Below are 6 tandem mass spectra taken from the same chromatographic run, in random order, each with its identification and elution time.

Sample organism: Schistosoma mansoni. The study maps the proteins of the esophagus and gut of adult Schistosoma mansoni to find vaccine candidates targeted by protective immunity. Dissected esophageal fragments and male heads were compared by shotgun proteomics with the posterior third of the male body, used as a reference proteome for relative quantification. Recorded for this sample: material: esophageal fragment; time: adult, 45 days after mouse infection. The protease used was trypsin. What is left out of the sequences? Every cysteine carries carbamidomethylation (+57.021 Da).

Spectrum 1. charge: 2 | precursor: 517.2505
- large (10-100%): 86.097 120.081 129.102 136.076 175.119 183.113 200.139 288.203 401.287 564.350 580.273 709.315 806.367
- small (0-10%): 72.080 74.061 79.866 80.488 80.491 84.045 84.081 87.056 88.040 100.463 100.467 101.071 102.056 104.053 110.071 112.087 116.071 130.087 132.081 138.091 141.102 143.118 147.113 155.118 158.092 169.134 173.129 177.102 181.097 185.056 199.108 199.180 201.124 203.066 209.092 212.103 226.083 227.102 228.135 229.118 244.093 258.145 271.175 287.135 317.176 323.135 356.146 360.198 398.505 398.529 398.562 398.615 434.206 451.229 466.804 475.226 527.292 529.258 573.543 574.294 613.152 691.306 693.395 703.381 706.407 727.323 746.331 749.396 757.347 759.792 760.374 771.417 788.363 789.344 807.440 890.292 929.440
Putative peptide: NLPEEFER
Confidence: near certain
Next best: none close
Annotation: 84.045 imm. E-H2O; 86.097 imm. L/I; 87.056 a1+; 102.056 imm. E; 112.087 imm. R-NH3; 120.081 imm. F; 158.092 y1-NH3+; 175.119 y1+; 200.139 a2+; 228.135 b2+; 287.135 y2-NH3+; 356.146 PEE internal; 434.206 y3-NH3+; 451.229 y3+; 580.273 y4+; 691.306 y5-H2O+; 709.315 y5+; 788.363 y6-H2O+; 789.344 y6-NH3+; 806.367 y6+
Probably mixed in: EPNEYILR (2+), giving 227.102 b2+; 288.203 y2+; 401.287 y3+; 564.350 y4+; 693.395 y5+; 746.331 b6+; 807.440 y6+
Eluted at 38.4 min

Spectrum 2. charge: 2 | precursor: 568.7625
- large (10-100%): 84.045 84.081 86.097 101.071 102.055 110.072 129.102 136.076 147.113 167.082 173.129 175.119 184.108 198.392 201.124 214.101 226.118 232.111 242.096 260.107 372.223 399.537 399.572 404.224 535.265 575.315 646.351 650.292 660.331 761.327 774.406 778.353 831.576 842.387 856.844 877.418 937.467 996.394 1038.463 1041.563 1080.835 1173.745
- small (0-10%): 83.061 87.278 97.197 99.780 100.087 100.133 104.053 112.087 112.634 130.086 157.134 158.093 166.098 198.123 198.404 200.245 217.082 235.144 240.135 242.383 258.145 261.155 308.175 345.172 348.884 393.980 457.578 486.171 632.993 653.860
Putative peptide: QMVQDMTQR
Confidence: near certain
Next best: none close
Annotation: 84.045 imm. Q-NH3; 101.071 a1+; 104.053 imm. M; 112.087 imm. R-NH3; 158.093 y1-NH3+; 175.119 y1+; 232.111 a2+; 242.096 b2-H2O+; 260.107 b2+; 404.224 y3+; 535.265 y4+; 650.292 y5+; 761.327 y6-NH3+; 778.353 y6+; 877.418 y7+
Eluted at 28.5 min

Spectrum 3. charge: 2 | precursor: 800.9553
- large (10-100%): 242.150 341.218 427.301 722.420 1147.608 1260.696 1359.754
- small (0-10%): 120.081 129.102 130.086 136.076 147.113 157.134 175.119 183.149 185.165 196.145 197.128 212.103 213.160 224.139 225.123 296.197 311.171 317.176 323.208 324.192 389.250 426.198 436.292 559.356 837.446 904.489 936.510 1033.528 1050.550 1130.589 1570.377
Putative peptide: QLVLPNVDYGIITR
Confidence: near certain
Next best: none close
Annotation: 136.076 imm. Y; 175.119 y1+; 185.165 LV-CO internal; 212.103 PN internal; 213.160 LV internal; 224.139 b2-H2O+; 225.123 b2-NH3+; 242.150 b2+; 311.171 PNV internal; 323.208 b3-H2O+; 324.192 b3-NH3+; 341.218 b3+; 389.250 y3+; 426.198 PNVD internal; 436.292 b4-H2O+; 559.356 y5+; 722.420 y6+; 837.446 y7+; 936.510 y8+; 1033.528 y9-NH3+; 1050.550 y9+; 1130.589 y10-NH3+; 1147.608 y10+; 1260.696 y11+; 1359.754 y12+
Eluted at 64.9 min

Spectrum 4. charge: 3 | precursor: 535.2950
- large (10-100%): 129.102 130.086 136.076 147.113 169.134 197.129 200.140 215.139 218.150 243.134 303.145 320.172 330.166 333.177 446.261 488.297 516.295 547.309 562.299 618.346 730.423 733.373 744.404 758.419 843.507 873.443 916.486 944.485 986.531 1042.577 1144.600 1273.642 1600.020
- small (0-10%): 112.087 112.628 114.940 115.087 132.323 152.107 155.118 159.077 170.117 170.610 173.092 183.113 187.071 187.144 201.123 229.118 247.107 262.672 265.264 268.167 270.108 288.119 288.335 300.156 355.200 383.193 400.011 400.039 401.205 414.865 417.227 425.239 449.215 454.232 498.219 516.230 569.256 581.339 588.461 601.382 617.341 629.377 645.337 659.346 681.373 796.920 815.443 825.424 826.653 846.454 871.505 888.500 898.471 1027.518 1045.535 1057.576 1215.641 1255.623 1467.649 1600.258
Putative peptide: LEYRPVIDATLDAK
Confidence: near certain
Next best: none close
Annotation: 112.087 imm. R-NH3; 129.102 y1-H2O+; 130.086 y1-NH3+; 136.076 imm. Y; 147.113 y1+; 159.077 DA-CO internal; 169.134 PV-CO internal; 173.092 AT internal; 187.071 DA internal; 197.129 PV internal; 200.140 y2-H2O+; 201.123 y2-NH3+; 215.139 a2+; 218.150 y2+; 229.118 ID internal; 243.134 b2+; 270.108 DAT-H2O internal; 288.119 DAT internal; 300.156 IDA internal; 320.172 YR internal; 330.166 TLD internal; 333.177 y3+; 401.205 IDAT internal; 417.227 YRP internal; 425.239 PVID internal; 446.261 y4+; 449.215 EYR internal; 516.295 YRPV internal; 547.309 y5+; 562.299 b4+; 618.346 y6+; 659.346 b5+; 681.373 y12++; 730.423 a6+; 733.373 y7+; 758.419 b6+; 843.507 a7+; 846.454 y8+; 871.505 b7+; 986.531 b8+; 1042.577 y10+; 1057.576 b9+
Eluted at 48.0 min

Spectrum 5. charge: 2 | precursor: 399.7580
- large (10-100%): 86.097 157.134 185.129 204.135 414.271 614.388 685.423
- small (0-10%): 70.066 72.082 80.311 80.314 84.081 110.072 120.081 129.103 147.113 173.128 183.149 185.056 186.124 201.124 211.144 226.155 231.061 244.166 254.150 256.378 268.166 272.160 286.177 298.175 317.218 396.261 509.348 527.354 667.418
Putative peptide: LASLPLGK
Confidence: near certain
Next best: none close
Annotation: 70.066 imm. P; 84.081 imm. K-NH3; 86.097 imm. L/I; 129.103 y1-H2O+; 147.113 y1+; 157.134 a2+; 173.128 SL-CO internal; 183.149 LP-CO internal; 185.129 b2+; 186.124 y2-H2O+; 201.124 SL internal; 204.135 y2+; 211.144 LP internal; 244.166 a3+; 254.150 b3-H2O+; 268.166 PLG internal; 272.160 b3+; 298.175 SLP internal; 317.218 y3+; 396.261 y4-H2O+; 414.271 y4+; 527.354 y5+; 614.388 y6+; 667.418 y7-H2O+; 685.423 y7+
Eluted at 39.3 min

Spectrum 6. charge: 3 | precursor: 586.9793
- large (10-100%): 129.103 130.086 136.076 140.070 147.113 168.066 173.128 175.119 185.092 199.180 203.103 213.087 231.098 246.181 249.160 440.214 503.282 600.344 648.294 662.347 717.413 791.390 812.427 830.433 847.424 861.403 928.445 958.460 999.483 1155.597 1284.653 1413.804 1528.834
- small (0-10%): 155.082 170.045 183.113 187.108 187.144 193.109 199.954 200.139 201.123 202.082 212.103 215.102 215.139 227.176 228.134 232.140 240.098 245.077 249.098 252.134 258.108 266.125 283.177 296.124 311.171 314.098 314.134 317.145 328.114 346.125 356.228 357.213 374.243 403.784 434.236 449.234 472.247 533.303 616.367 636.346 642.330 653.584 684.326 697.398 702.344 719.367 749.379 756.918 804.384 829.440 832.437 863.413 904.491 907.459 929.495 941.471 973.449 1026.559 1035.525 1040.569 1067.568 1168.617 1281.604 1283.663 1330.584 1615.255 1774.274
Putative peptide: TEDSLRKPDTIEQVK
Confidence: near certain
Next best: none close
Annotation: 129.103 y1-H2O+; 130.086 y1-NH3+; 147.113 y1+; 203.103 a2+; 213.087 b2-H2O+; 231.098 b2+; 246.181 y2+; 296.124 PDT-H2O internal; 314.134 PDT internal; 328.114 b3-H2O+; 346.125 b3+; 356.228 y3-H2O+; 357.213 y3-NH3+; 374.243 y3+; 503.282 y4+; 616.367 y5+; 684.326 b6-H2O+; 702.344 b6+; 717.413 y6+; 812.427 b7-H2O+; 829.440 y14++; 830.433 b7+; 832.437 y7+; 929.495 y8+; 1040.569 y9-NH3+; 1413.804 y12+; 1528.834 y13+
Eluted at 28.0 min